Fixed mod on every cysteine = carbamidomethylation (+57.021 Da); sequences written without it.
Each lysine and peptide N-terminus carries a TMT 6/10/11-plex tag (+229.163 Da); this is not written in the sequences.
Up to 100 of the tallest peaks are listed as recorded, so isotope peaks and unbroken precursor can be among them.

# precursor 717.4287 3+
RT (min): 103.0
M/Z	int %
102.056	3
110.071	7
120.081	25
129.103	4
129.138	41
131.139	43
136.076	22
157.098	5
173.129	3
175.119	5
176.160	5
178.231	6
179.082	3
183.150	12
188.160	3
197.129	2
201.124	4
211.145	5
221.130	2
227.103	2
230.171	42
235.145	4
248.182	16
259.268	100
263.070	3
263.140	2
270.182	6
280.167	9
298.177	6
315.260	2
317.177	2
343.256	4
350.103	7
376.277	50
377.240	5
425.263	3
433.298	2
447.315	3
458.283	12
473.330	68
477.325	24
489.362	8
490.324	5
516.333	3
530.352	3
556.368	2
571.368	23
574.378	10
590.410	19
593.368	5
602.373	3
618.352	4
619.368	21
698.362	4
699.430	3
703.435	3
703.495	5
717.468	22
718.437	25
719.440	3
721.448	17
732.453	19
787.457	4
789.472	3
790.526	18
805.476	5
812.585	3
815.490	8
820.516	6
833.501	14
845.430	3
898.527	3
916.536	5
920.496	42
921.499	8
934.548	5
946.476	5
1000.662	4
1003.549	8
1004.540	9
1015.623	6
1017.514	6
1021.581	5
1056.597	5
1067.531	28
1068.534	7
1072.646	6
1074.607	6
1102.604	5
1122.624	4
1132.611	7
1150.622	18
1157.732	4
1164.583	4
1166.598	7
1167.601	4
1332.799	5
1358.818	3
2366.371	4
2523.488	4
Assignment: FIELTTSEPISILTK (prob. 99%)
Modified residues: only the fixed ones; Calculated mass: 2149.2652 Da; Share of listed intensity explained: 38%; Bonds covered: 13 of 14; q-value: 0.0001; Source protein: D-alanyl-D-alanine carboxypeptidase DacF (dacF, P38422); Residues: 304-318; Taxon: Bacillus subtilis; Neutral mass: 2149.264 Da; Residues the ladder does not order: P9-I10
Assigned peaks: y1 376.277, reporter ion 131.139, intact tag 230.171, reporter ion 129.138, immonium F 120.081, y2 477.325, b3 619.368, y3 590.410, b4 732.453, y5 790.526, b8 1150.622, b5 833.501, internal PIS-H2O 280.167, b5-H2O 815.490, b8-H2O 1132.611, internal PIS 298.177, b7 1021.581, b2 490.324, y4 703.495, b1 377.240, b6 934.548, b6-H2O 916.536, a8 1122.624, y7 1000.662, immonium E 102.056
Probably mixed in: IDLFSDM[+15.9949]VYVFTPK [z=3] - b2 458.283, y2 473.330, b3 571.368, y3 574.378, b4 718.437, y4 721.448, y5 820.516, b6 920.496, b7 1067.531, b8 1166.598

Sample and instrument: The sample derives from Bacillus subtilis PY79. Conditions of this sample: strain: PY79; material: mature spores; extract: high pH reversed-phase peptide fraction; fraction: 6. Proteolysis was carried out with trypsin. Mass spectrometer used: Orbitrap Fusion.